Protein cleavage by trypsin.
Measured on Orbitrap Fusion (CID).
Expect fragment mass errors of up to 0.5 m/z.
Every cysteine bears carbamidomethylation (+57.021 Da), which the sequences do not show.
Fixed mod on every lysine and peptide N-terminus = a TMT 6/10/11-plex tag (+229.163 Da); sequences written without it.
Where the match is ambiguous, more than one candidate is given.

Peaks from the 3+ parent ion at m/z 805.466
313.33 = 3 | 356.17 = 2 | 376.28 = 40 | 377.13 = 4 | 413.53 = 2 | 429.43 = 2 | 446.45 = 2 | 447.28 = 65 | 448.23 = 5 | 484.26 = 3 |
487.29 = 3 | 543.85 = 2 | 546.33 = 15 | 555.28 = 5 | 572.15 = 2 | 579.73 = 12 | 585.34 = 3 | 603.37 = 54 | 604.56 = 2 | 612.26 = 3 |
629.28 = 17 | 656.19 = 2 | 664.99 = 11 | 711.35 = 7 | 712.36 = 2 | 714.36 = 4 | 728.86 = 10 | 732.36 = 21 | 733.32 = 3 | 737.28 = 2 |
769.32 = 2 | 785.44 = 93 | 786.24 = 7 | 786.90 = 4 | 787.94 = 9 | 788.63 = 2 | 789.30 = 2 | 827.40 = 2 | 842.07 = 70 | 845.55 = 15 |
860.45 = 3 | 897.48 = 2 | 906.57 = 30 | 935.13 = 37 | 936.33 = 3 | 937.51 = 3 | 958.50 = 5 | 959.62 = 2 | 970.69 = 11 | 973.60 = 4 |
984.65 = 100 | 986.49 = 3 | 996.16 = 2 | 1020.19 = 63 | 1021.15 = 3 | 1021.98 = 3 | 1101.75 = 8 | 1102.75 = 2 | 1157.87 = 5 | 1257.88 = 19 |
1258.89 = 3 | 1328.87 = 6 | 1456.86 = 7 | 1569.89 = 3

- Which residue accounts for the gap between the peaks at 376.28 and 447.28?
  The distance between the peaks is 71.00, which fits the residue mass of alanine (A), 71.04.

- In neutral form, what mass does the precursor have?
  2413.376 Da; that is (m/z − 1.00728) times 3.

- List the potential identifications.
    ALSACQLQGVAQLIEGVAK (prob. 0.99)

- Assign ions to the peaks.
  376.28 [y1]; 447.28 [y2]; 546.33 [y3]; 603.37 [y4]; 845.55 [y6]; 958.50 [y7]; 543.85 [y8++]; 1157.87 [y9]; 860.45 [b6]; 973.60 [b7]; 1101.75 [b8]; 1257.88 [b10]; 1328.87 [b11]; 664.99 [b11++]; 1456.86 [b12]; 728.86 [b12++]; 1569.89 [b13]; 785.44 [b13++]; 906.57 [b15++]; 935.13 [b16++]; 984.65 [b17++]; 1020.19 [b18++]; 585.34 [y4-H2O]; 579.73 [b9++ or y9++]; 629.28 [b10++ or y10++]; 732.36 [y5 or b5]; 842.07 [y14++ or b14++]; 377.13 [y1 isotope]; 448.23 [y2 isotope]; 604.56 [y4 isotope]; 959.62 [y7 isotope]; 1102.75 [b8 isotope]; 1258.89 [b10 isotope]

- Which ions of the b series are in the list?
  b6, b7, b8, b10, b11, b12, b13, b15, b16, b17 and b18.

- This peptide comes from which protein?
  Uncharacterized protein (PAPYR_5319, A0ABQ8UHT7), residues 89 to 107.

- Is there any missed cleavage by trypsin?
  No site was missed.

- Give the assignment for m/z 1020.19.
  The identity of the m/z 1020.19 peak is b18++: the first 18 residues (ALSACQLQGVAQLIEGVA), charge 2+.